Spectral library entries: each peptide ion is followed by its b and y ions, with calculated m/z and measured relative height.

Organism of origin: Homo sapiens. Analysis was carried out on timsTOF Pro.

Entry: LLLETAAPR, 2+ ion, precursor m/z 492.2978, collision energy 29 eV
[
(227.175 35) [b(2)]
(272.172 56) [y(2)]
(340.259 42) [b(3)]
(414.246 61) [y(4)]
(570.350 51) [b(5)]
(644.336 37) [y(6)]
(757.420 77) [y(7)]
(870.504 100) [y(8)]
]

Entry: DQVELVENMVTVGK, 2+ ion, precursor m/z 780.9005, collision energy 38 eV
[
(244.093 66) [b(2)]
(404.250 66) [y(4)]
(472.204 78) [b(4)]
(585.288 64) [b(5)]
(684.356 79) [b(6)]
(748.402 43) [y(7)]
(877.445 100) [y(8)]
(976.513 39) [y(9)]
(1089.597 50) [y(10)]
(1218.640 82) [y(11)]
]

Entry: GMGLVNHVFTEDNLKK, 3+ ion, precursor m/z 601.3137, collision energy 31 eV
[
(388.292 57) [y(3)]
(502.335 28) [y(4)]
(615.828 63) [y(10)++]
(617.362 35) [y(5)]
(672.849 100) [y(11)++]
(722.383 47) [y(12)++]
(778.925 32) [y(13)++]
(807.436 53) [y(14)++]
(808.413 29) [b(8)]
(994.520 21) [y(8)]
(1093.589 18) [y(9)]
]

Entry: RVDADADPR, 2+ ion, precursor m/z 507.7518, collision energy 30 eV
[
(272.172 100) [y(2)]
(371.204 63) [b(3)]
(442.241 45) [b(4)]
(557.268 38) [b(5)]
(628.305 32) [b(6)]
(644.300 30) [y(6)]
(743.332 78) [b(7)]
]

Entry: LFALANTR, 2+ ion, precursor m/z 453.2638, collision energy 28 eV
[
(332.197 36) [b(3)]
(390.210 23) [y(3)]
(461.247 35) [y(4)]
(574.331 24) [y(5)]
(645.368 100) [y(6)]
(792.436 17) [y(7)]
]

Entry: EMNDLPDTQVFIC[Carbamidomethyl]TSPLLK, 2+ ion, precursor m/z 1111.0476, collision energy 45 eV
[
(490.160 61) [b(4)]
(557.366 54) [y(5)]
(603.244 51) [b(5)]
(658.413 75) [y(6)]
(700.297 32) [b(6)]
(818.444 100) [y(7)]
(916.372 75) [b(8)]
(931.528 29) [y(8)]
(1044.430 37) [b(9)]
(1177.665 52) [y(10)]
(1305.724 60) [y(11)]
(1618.851 34) [y(14)]
]

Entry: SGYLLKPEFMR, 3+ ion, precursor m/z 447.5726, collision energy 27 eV
[
(306.159 12) [y(2)]
(308.124 27) [b(3)]
(453.228 18) [y(3)]
(582.270 14) [y(4)]
(598.828 39) [y(9)++]
(679.323 100) [y(5)]
(807.418 35) [y(6)]
(920.502 24) [y(7)]
(1033.586 10) [y(8)]
]

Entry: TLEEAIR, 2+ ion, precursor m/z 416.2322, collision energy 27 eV
[
(215.139 17) [b(2)]
(288.203 13) [y(2)]
(359.240 14) [y(3)]
(488.283 46) [y(4)]
(617.325 100) [y(5)]
(730.409 12) [y(6)]
]

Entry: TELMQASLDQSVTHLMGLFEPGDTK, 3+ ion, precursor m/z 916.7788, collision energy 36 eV
[
(248.160 67) [y(2)]
(344.182 100) [b(3)]
(475.222 53) [b(4)]
(517.262 59) [y(5)]
(603.281 60) [b(5)]
(646.304 70) [y(6)]
(672.834 63) [y(12)++]
(674.318 47) [b(6)]
(761.350 27) [b(7)]
(771.367 78) [b(14)++]
(793.373 66) [y(7)]
(893.429 61) [b(16)++]
(906.457 18) [y(8)]
(937.951 56) [y(17)++]
(963.478 13) [y(9)]
(978.482 44) [b(18)++]
(994.493 83) [y(18)++]
(1038.009 48) [y(19)++]
(1073.528 37) [y(20)++]
(1094.519 31) [y(10)]
(1116.537 74) [b(20)++]
(1137.557 36) [y(21)++]
(1203.077 35) [y(22)++]
(1251.088 51) [b(23)++]
(1259.620 29) [y(23)++]
]

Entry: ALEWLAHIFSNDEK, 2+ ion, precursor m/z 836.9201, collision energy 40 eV
[
(314.171 59) [b(3)]
(500.250 60) [b(4)]
(505.225 52) [y(4)]
(613.334 100) [b(5)]
(684.372 69) [b(6)]
(739.326 26) [y(6)]
(821.430 41) [b(7)]
(852.410 30) [y(7)]
(934.515 77) [b(8)]
(989.469 47) [y(8)]
(1060.506 68) [y(9)]
(1081.583 32) [b(9)]
(1173.590 37) [y(10)]
(1282.658 55) [b(11)]
(1397.685 35) [b(12)]
]

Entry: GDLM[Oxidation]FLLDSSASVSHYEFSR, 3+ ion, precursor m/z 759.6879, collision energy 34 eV
[
(419.696 61) [y(6)++]
(433.175 76) [b(4)]
(591.781 100) [y(10)++]
(678.813 97) [y(12)++]
(693.328 87) [b(6)]
(701.325 66) [y(5)]
(736.326 65) [y(13)++]
(792.868 83) [y(14)++]
(849.410 37) [y(15)++]
(922.944 78) [y(16)++]
(925.416 43) [y(7)]
(996.462 7) [y(17)++]
(1024.485 93) [y(8)]
(1053.004 52) [y(18)++]
]

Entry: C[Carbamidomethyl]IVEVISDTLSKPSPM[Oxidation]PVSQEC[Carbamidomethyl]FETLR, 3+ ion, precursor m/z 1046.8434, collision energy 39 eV
[
(373.190 42) [b(3)]
(502.233 7) [b(4)]
(601.301 53) [b(5)]
(683.327 76) [y(11)++]
(714.385 34) [b(6)]
(756.845 81) [y(12)++]
(801.417 46) [b(7)]
(805.371 100) [y(13)++]
(887.442 12) [b(16)++]
(897.413 46) [y(15)++]
(916.444 66) [b(8)]
(1004.977 47) [y(17)++]
(1169.526 44) [y(9)]
(1169.556 63) [y(20)++]
(1213.072 47) [y(21)++]
(1383.670 38) [y(24)++]
(1433.204 41) [y(25)++]
]

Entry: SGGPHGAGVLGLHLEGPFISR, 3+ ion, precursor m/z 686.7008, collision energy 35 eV
[
(493.215 57) [b(6)]
(502.270 70) [b(12)++]
(522.303 35) [y(4)]
(528.285 63) [y(9)++]
(564.253 29) [b(7)]
(570.799 65) [b(13)++]
(619.356 40) [y(5)]
(621.274 20) [b(8)]
(627.341 100) [b(14)++]
(676.378 67) [y(6)]
(691.862 48) [b(15)++]
(720.342 55) [b(9)]
(805.420 78) [y(7)]
(811.954 69) [y(16)++]
(842.434 60) [b(18)++]
(880.484 32) [y(17)++]
(890.448 37) [b(11)]
(918.504 42) [y(8)]
(1003.532 63) [b(12)]
(1140.591 28) [b(13)]
(1225.669 43) [y(11)]
]